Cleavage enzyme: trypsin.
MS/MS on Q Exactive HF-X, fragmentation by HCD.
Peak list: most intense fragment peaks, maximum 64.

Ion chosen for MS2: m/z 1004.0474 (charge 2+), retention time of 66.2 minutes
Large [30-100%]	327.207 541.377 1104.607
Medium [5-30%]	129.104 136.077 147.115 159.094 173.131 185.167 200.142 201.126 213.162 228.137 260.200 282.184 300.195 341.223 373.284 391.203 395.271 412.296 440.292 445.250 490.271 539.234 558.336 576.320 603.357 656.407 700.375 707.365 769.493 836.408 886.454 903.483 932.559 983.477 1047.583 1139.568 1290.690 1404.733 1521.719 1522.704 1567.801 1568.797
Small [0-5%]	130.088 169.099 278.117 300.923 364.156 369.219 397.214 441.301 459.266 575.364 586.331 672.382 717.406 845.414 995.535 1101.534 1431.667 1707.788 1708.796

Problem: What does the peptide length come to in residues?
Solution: It has 17 residues.

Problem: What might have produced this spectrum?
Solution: VLNLYNWGDYIDPALLK
Posterior probability: 99%

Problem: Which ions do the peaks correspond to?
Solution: 129.104 is y1-H2O, 130.088 is y1-NH3, 136.077 is immonium Y, 147.115 is y1, 159.094 is immonium W, 169.099 is int PA, 185.167 is a2, 200.142 is int LN-CO, 213.162 is b2, 228.137 is int LN, 260.200 is y2, 278.117 is int YN, 282.184 is int PAL, 327.207 is b3, 341.223 is int LNL, 373.284 is y3, 391.203 is int NLY, 395.271 is int PALL, 397.214 is int IDPA, 412.296 is a4, 440.292 is b4, 541.377 is y5, 575.364 is a5, 586.331 is b5-NH3, 603.357 is b5, 656.407 is y6, 700.375 is b6-NH3, 717.406 is b6, 769.493 is y7, 886.454 is b7-NH3, 903.483 is b7, 932.559 is y8, 995.535 is parent-NH3^2, 1047.583 is y9, 1104.607 is y10, 1290.690 is y11, 1404.733 is y12, 1567.801 is y13, 1568.797 is y13 isotope

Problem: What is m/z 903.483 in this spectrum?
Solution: The identity of the m/z 903.483 peak is b7: the first 7 residues (VLNLYNW), charge 1+.